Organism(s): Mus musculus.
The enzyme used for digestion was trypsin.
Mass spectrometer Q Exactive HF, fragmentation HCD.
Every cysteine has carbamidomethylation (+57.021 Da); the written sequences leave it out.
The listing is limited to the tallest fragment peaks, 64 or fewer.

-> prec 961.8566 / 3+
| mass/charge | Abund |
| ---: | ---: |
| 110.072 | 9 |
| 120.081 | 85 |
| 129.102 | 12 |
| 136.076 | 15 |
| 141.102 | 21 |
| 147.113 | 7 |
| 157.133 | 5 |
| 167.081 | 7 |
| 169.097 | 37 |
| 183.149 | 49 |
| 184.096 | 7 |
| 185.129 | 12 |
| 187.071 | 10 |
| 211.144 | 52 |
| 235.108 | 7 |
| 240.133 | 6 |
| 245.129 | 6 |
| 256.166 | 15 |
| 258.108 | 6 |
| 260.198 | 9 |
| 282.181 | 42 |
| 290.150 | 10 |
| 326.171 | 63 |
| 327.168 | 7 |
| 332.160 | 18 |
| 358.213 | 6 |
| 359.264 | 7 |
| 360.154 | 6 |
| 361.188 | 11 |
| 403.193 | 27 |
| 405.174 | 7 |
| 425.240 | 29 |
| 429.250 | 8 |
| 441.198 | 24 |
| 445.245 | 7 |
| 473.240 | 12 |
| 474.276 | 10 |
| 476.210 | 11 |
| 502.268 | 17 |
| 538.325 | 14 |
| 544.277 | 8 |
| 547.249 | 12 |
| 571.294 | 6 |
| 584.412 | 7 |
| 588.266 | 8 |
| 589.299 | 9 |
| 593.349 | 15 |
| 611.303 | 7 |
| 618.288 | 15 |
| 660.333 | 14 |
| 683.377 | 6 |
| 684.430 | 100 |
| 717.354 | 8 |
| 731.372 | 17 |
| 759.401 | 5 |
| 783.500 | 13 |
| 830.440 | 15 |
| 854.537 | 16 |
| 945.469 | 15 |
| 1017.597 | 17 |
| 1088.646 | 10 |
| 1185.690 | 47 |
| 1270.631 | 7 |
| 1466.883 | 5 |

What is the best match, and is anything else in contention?
IAAFADAAVDPIDFPLAPAYAVPK(+100.02)VLK - 0.99

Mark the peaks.
120.08 [F immonium], 129.10 [y1-H2O], 136.08 [Y immonium], 141.10 [internal AP-CO], 147.11 [y1], 157.13 [a2], 169.10 [internal AP], 183.15 [internal PI-CO], 185.13 [b2], 187.07 [internal AD], 211.14 [internal PI], 235.11 [internal AY], 240.13 [internal APA], 245.13 [internal FP], 256.17 [b3], 258.11 [internal ADA], 260.20 [y2], 282.18 [internal PLA], 290.15 [internal AAF], 326.17 [internal PK(+100.02)], 332.16 [internal PAY], 358.21 [internal FPL], 359.26 [y3], 360.15 [internal DFP], 361.19 [internal AAFA], 425.24 [internal VPK(+100.02)], 429.25 [internal FPLA], 441.20 [internal DPID], 473.24 [internal PIDF], 474.28 [b5], 502.27 [internal PAYAV], 538.33 [internal PK(+100.02)VL], 571.29 [b6-H2O], 589.30 [b6], 593.35 [y10^2], 660.33 [b7], 683.38 [internal PIDFPL], 684.43 [y5], 731.37 [b8], 783.50 [y6], 830.44 [b9], 854.54 [y7], 945.47 [b10], 1017.60 [y8], 1088.65 [y9], 1185.69 [y10], 1270.63 [b13]

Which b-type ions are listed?
b2, b3, b5, b6, b7, b8, b9, b10 and b13.

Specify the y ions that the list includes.
y1, y2, y3, y5, y6, y7, y8, y9 and y10.

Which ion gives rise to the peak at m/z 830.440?
That's b9 at m/z 830.440, in other words the first 9 residues (IAAFADAAV), charge 1+.